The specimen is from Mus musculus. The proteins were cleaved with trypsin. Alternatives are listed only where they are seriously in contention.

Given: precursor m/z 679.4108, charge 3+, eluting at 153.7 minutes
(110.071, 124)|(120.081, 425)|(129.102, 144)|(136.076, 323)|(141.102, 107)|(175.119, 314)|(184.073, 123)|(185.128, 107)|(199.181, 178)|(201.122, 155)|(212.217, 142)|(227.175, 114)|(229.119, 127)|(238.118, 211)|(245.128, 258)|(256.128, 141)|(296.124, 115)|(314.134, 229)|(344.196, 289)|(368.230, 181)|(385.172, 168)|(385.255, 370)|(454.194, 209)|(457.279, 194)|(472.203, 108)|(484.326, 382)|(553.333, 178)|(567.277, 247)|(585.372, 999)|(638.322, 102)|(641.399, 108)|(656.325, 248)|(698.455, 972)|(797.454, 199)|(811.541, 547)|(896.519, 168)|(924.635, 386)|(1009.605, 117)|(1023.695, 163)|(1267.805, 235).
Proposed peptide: (fo)-STPASLALPFVLILTVPLR
Match probability: 90%
Calculated monoisotopic mass: 2035.2081 Da | Mass error: +1.2 ppm | Matched intensity: 78% | Bonds covered: 12 of 18 | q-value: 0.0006 | Protein match: Band 3 anion transport protein (Slc4a1, P04919) | Location: 870-888 | Taxon: Mus musculus | Stretches of unproven order: S1-P3, L6-A7, P9-F10, V11-L12, P17-L18
Peak annotations:
(110.071, 124) ?|(120.081, 425) immonium F|(129.102, 144) ?|(136.076, 323) ?|(141.102, 107) ?|(175.119, 314) y1|(184.073, 123) ?|(185.128, 107) internal LA|(199.181, 178) internal LI-CO|(201.122, 155) internal SL|(212.217, 142) ?|(227.175, 114) internal LI|(229.119, 127) ?|(238.118, 211) internal PAS-H2O|(245.128, 258) internal PF|(256.128, 141) internal PAS|(296.124, 115) b3-H2O|(314.134, 229) b3|(344.196, 289) internal PFV|(368.230, 181) y3-NH3|(385.172, 168) b4|(385.255, 370) y3|(454.194, 209) b5-H2O|(457.279, 194) internal LPFV|(472.203, 108) b5|(484.326, 382) y4|(553.333, 178) internal PASLAL|(567.277, 247) b6-H2O|(585.372, 999) y5|(638.322, 102) ?|(641.399, 108) ?|(656.325, 248) b7|(698.455, 972) y6|(797.454, 199) ?|(811.541, 547) y7|(896.519, 168) ?|(924.635, 386) ?|(1009.605, 117) ?|(1023.695, 163) y9|(1267.805, 235) y11.